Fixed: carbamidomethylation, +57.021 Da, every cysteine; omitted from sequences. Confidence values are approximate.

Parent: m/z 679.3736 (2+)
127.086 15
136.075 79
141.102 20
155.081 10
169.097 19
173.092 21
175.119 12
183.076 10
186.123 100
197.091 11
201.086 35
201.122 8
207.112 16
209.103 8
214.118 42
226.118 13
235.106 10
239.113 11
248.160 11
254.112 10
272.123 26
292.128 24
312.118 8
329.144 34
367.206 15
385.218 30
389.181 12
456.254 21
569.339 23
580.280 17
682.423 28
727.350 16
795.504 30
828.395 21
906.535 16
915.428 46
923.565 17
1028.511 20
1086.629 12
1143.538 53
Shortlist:
1. EAAYQLLLAHTK | almost certain, 99%
Modified residues: none
Theoretical neutral mass: 1356.7402 Da
Precursor error: -5.5 ppm
Intensity explained: 49%
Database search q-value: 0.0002
Protein: Testis expressed 13B (Tex13b, Q99MW5)
Position in protein: 122-133
Organism: Mus musculus
Precursor neutral mass: 1356.733 Da
Stretches of unproven order: E1-A2, T11-K12
Peak identities: Imm-Y at 136.075; b(2) at 201.086; y(3) at 385.218; y(7) at 795.504; y(6) at 682.423; b(3) at 272.123; internal YQ at 292.128; y(5) at 569.339; y(4) at 456.254; a(2) at 173.092; y(8) at 923.565; internal AY-CO at 207.112; y(8)-NH3 at 906.535; y(3)-H2O at 367.206; y(9) at 1086.629; y(2) at 248.160; internal HT at 239.113; internal AY at 235.106; b(2)-H2O at 183.076; b(3)-H2O at 254.112; internal AH at 209.103

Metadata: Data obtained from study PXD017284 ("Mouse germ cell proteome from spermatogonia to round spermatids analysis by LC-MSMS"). Sampled organism(s): Mus musculus. Recorded for this sample: material: male germ cells; fraction: fraction 4. The proteins were cleaved with trypsin. Run on Q Exactive HF, fragmented with HCD.